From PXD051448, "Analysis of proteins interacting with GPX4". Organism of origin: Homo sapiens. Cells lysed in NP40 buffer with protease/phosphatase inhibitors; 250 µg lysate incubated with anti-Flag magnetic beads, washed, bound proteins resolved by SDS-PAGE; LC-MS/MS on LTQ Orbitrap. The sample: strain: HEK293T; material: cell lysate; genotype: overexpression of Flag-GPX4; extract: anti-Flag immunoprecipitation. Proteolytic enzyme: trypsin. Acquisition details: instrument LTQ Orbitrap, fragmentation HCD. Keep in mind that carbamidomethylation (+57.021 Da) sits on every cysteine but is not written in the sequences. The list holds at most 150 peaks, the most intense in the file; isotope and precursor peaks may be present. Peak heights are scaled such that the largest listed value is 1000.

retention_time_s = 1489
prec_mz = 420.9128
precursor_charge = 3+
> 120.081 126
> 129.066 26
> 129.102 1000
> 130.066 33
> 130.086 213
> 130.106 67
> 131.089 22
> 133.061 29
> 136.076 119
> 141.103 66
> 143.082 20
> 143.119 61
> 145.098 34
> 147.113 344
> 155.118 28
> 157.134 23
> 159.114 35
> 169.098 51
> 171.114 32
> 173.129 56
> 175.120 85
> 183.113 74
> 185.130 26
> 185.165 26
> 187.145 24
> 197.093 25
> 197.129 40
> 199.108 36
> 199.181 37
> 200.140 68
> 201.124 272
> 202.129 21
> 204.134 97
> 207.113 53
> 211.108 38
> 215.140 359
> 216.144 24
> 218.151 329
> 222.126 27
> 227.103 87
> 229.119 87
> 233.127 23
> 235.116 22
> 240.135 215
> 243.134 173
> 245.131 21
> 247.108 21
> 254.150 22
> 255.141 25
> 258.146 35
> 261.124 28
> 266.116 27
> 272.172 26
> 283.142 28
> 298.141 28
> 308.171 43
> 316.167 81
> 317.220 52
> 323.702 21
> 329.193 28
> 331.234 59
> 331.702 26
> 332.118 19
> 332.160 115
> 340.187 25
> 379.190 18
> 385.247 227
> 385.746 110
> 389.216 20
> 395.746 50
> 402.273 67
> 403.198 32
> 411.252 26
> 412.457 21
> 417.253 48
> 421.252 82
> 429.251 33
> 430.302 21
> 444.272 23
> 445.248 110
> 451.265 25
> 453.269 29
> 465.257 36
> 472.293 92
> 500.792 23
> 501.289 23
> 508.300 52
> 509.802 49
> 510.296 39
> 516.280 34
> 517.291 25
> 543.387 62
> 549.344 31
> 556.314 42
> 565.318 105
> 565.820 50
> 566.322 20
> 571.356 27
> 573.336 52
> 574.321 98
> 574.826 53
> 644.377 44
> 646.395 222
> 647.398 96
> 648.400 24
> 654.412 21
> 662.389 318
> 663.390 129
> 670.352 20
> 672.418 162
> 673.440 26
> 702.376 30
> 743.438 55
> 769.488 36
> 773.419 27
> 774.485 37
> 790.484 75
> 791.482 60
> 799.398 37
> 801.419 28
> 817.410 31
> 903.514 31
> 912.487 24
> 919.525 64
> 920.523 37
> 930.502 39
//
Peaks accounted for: y_1 +K 147.113; y_2 +A 218.151; y_3 +I 331.234; y_4 +A 402.273; y_5 +F 549.344; y_6 +P(ox) 662.389; y_6++ 331.702; y_7 +K 790.484; y_7++ 395.746; y_8 +E 919.525; y_9++ +V 509.802; y_10++ +E 574.321; b_2 +IE 243.134; b_8 930.502; y_1-H2O 129.102; y_1-NH3 130.086; y_2-H2O 200.140; y_2-NH3 201.124; y_4-NH3 385.247; y_8-H2O++ 451.265; y_9-H2O++ 500.792; y_9-NH3++ 501.289; y_10-H2O++ 565.318; b_8-H2O 912.487; a_2 215.140; P(ox)FA internal 332.160; KP(ox)F internal 389.216; P(ox)FAI internal 445.248; P(ox)FAIA internal 516.280; Imm-F 120.081; y_1-H2O isotope 130.106; y_1-NH3 isotope 131.089; y_2-NH3 isotope 202.129; a_2 isotope 216.144; y_10-H2O++ isotope 565.820; y_10-H2O++ 2nd isotope 566.322; y_10++ isotope 574.826; y_6 isotope 663.390; y_7 isotope 791.482; y_8 isotope 920.523
Candidate: IEVEKP(ox)FAIAK [0.75] / other [0.25]
Neutral mass: 1259.717 Da